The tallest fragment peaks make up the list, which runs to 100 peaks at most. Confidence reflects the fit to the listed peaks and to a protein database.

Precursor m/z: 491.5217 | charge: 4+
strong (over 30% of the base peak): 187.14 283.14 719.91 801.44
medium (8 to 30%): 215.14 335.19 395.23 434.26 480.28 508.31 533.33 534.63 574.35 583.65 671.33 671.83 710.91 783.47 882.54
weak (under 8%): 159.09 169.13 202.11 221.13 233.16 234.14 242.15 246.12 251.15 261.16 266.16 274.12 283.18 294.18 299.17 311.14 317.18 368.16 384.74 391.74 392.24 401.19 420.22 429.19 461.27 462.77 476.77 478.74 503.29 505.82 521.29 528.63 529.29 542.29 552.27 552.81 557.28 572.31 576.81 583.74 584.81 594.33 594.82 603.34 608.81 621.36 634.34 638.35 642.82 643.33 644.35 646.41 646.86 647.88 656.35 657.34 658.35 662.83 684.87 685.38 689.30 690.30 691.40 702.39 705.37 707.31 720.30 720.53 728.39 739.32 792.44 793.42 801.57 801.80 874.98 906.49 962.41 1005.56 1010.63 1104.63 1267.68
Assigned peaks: y(3)-H2O(2+) = 159.09; a(2) = 187.14; b(2) = 215.14; int. LF-CO = 233.16; y(2) = 234.14; int. HI = 251.15; int. LF = 261.16; int. HK = 266.16; int. FY-CO = 283.14; int. FY = 311.14; y(3)-H2O = 317.18; y(3) = 335.19; int. FYG = 368.16; y(7)(2+) = 392.24; int. GSFH = 429.19; y(4) = 434.26; y(12)(3+) = 461.27; y(13)(3+) = 480.28; y(9)(2+) = 505.82; y(5) = 533.33; y(14)(3+) = 534.63; y(10)(2+) = 574.35; y(15)(3+) = 583.65; y(16)(3+) = 621.36; y(6) = 646.41; y(11)(2+) = 647.88; y(12)(2+) = 691.40; y(13)-H2O(2+) = 710.91; y(13)(2+) = 719.91; y(7) = 783.47; y(14)-H2O(2+) = 792.44; y(14)(2+) = 801.44; y(15)(2+) = 874.98; y(8) = 882.54; y(9) = 1010.63
Suggested sequence: TLFYGSFHKVHIVVTSK
Match probability: 90%
Intensity explained: 68%; Backbone bonds with an ion: 15 of 16; Source protein: Collagen alpha-1(XII) chain (Col12a1, Q60847); Location: 2644-2660; Taxon: Mus musculus

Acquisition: Sample organism: Mus musculus. Tibialis anterior muscles pooled per group (3-6 mice), proteins extracted and trypsin digested, diGly (K-ε-GG) peptides enriched with the PTMScan Ubiquitin Remnant Motif kit, LC-MS/MS on Orbitrap Fusion Lumos. The sample: material: tibialis anterior muscle (pooled); extract: diGly (K-ε-GG) ubiquitin remnant peptide enrichment. Proteolytic enzyme: trypsin. MS/MS on Orbitrap Fusion Lumos, fragmentation by HCD.